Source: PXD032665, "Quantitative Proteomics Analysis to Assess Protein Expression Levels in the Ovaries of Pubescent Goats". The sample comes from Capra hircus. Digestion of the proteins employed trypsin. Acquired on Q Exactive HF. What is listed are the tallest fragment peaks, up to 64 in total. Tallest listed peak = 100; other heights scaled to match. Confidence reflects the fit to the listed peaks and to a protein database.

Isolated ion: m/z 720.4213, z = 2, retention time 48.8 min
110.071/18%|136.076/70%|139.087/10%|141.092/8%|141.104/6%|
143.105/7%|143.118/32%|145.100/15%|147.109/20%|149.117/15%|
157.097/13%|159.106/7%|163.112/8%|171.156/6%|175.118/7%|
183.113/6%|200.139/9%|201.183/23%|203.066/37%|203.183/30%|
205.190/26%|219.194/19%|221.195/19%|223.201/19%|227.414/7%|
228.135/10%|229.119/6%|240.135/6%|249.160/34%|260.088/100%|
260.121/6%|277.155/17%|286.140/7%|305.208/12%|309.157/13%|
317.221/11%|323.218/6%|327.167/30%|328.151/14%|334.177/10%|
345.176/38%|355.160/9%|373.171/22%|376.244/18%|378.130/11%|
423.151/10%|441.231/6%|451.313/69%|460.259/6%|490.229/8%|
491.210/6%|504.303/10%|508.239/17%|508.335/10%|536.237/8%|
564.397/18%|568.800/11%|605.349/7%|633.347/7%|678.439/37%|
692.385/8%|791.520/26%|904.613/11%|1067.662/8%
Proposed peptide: SDGIYIINLK(itraq8)
Estimated probability: 99%
Mods: an iTRAQ 8-plex tag on K10; Molecular formula: C59[13C]7H110N15[15N]O19; Calculated monoisotopic mass: 1438.8338 Da; Error: -4.0 ppm; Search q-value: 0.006; Measured neutral mass: 1438.828 Da; Order taken from the database: S1-D2
Assignments:
* 136.076 = Y immonium
* 203.066 = b2
* 260.088 = b3
* 286.140 = DGI internal
* 305.208 = cleaved tag
* 334.177 = GIY internal
* 345.176 = a4
* 355.160 = b4-H2O
* 373.171 = b4
* 451.313 = y1
* 508.239 = a5
* 536.237 = b5
* 564.397 = y2
* 678.439 = y3
* 791.520 = y4
* 904.613 = y5
* 1067.662 = y6